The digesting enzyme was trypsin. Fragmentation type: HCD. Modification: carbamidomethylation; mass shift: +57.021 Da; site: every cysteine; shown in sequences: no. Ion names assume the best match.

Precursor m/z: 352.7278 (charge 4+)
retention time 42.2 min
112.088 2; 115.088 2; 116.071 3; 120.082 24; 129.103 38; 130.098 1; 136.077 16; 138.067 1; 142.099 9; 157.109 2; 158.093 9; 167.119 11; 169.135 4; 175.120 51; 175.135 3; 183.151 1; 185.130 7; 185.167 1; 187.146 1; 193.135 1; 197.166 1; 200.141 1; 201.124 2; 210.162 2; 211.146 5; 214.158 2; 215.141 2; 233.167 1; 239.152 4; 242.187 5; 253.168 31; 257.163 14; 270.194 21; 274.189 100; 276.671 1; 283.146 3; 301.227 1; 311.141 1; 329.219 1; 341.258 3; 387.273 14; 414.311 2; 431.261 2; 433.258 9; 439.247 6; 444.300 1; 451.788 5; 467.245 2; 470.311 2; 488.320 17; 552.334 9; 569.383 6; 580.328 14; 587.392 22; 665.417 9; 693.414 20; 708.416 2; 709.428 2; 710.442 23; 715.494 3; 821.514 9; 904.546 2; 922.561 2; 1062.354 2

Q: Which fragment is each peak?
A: 112.09 = immonium R-NH3 | 120.08 = immonium F | 136.08 = immonium Y | 157.11 = y1-H2O | 158.09 = y1-NH3 | 175.12 = y1 | 187.15 = internal-TI-CO | 201.12 = internal-VT | 215.14 = internal-TI | 242.19 = internal-LK | 253.17 = b2-NH3 | 257.16 = y2-NH3 | 270.19 = b2 | 274.19 = y2 | 283.15 = internal-YF-CO | 311.14 = internal-YF | 329.22 = internal-KVT | 341.26 = internal-LKV | 387.27 = y3 | 433.26 = b3 | 451.79 = b7-H2O²⁺ | 467.25 = internal-RYF | 470.31 = y4-H2O | 488.32 = y4 | 552.33 = a4 | 569.38 = y5-H2O | 580.33 = b4 | 587.39 = y5 | 665.42 = a5 | 693.41 = b5 | 715.49 = y6 | 821.51 = b6

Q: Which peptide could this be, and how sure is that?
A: LRYFLKVTIVR
ID confidence: high, 99%
Could also be: nothing close

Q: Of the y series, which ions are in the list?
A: y1, y2, y3, y4, y5 and y6.

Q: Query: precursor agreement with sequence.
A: The expected m/z is 352.7263, making the error +4.2 ppm.